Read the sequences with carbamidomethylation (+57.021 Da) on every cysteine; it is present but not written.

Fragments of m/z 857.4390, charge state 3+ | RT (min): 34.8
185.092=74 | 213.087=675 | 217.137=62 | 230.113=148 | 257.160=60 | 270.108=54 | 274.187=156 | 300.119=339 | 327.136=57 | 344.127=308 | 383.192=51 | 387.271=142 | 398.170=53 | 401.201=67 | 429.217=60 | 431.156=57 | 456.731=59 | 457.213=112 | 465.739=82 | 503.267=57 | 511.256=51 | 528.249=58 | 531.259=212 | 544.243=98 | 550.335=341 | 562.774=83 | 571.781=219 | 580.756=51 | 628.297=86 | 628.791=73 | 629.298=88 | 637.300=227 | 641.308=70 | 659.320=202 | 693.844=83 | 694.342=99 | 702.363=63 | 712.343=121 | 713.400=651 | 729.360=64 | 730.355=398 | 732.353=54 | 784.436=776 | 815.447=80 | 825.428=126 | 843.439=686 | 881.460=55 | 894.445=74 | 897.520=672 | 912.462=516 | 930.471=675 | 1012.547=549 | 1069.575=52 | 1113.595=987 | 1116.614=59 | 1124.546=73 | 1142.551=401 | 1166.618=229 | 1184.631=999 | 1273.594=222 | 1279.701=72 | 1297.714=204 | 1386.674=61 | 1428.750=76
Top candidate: ENMK[Dimethyl]QALSPDMLATDLAYYLVR
Match probability: 85%
Lower-ranked matches: another sequence or form, 15%
PTMs: dimethylation on K4 | Calculated mass: 2569.2920 Da | Precursor error: +1.2 ppm | Organism: Mus musculus | Neutral mass: 2569.295 Da
Matched peaks: {"y2": 274.187, "y3": 387.271, "y4": 550.335, "y5": 713.400, "y6": 784.436, "y7": 897.520, "y8": 1012.547, "y9": 1113.595, "y10": 1184.631, "y11": 1297.714, "y12": 1428.750, "b4": 531.259, "b5": 659.320, "b6": 730.355, "b7": 843.439, "b8": 930.471, "b8++": 465.739, "b10": 1142.551, "b10++": 571.781, "b11": 1273.594, "b11++": 637.300, "b12": 1386.674, "b12++": 693.844, "b13++": 729.360, "y2-NH3": 257.160, "y10-H2O": 1166.618, "y11-H2O": 1279.701, "b5-H2O": 641.308, "b6-H2O": 712.343, "b7-H2O": 825.428, "b8-H2O": 912.462, "b8-H2O++": 456.731, "b10-H2O": 1124.546, "b10-H2O++": 562.774, "b11-H2O++": 628.297, "b11-NH3++": 628.791, "a4": 503.267, "a6": 702.363, "a7": 815.447, "int. SP": 185.092, "int. PD": 213.087, "int. SPD": 300.119, "int. YY": 327.136, "int. PDM": 344.127, "int. AYY": 398.170, "int. LATD": 401.201, "int. PDML": 457.213, "int. LAYY": 511.256, "int. PDMLA": 528.249, "int. PDMLAT": 629.298, "b12++ isotope": 694.342}

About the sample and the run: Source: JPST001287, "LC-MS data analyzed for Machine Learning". The sample analysed here came from Mus musculus. Method study using machine learning to classify true peptide chromatographic peaks versus noise in LC-MS/MS data. Tryptic digests of a single mouse liver were analysed unlabelled for algorithm training and evaluation, and as a 1:1 mixture of light and heavy dimethyl-labelled peptides for a quantitative test. Recorded for this sample: strain: C57BL/6; material: liver; health: healthy adult male; extract: tryptic and Lys-C peptides; mix: light and heavy dimethyl-labelled liver digest 1:1. Proteolysis: trypsin. Acquisition instrument: Q Exactive.